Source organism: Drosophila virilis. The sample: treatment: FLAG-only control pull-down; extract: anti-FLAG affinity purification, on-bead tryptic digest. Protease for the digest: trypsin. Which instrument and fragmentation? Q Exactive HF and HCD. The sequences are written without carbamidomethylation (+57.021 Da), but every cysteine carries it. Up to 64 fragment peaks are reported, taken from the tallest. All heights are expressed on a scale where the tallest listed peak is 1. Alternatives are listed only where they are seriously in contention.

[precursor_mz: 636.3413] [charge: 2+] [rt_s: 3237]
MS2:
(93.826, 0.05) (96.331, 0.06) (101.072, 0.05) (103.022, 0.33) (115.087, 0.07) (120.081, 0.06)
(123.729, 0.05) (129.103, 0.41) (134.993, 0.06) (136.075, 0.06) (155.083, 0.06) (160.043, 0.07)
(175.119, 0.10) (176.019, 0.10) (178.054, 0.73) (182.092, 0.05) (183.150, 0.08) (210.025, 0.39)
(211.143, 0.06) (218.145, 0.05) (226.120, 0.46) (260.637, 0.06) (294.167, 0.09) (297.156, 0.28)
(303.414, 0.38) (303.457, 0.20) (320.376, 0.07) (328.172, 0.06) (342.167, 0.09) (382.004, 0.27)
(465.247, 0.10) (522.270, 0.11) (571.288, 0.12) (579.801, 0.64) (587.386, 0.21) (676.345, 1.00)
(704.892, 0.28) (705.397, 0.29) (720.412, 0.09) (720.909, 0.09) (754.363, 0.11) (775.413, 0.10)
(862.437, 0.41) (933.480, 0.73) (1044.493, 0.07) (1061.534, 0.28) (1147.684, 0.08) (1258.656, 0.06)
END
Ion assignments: {"y1": 175.119, "y5": 676.345, "y6": 775.413, "y7": 862.437, "y8": 933.480, "y9": 1061.534, "y10^2+": 579.801, "b2": 211.143, "y9-17": 1044.493, "y9-18^2+": 522.270, "y10-17^2+": 571.288, "a2": 183.150, "internal-PQA": 297.156, "imm(Q)": 101.072, "imm(F)": 120.081}
Candidates, best first:
#1 IPQASVPEFQR - very high, 99%
Formula: C57H90N16O17 | Calculated mass: 1270.6670 Da | Intensity explained: 43% | Source protein: SANT domain-containing protein (Dvir\GJ16605, A0A0Q9W733) | Observed mass: 1270.668 Da | Order not shown by the fragments: P7-Q10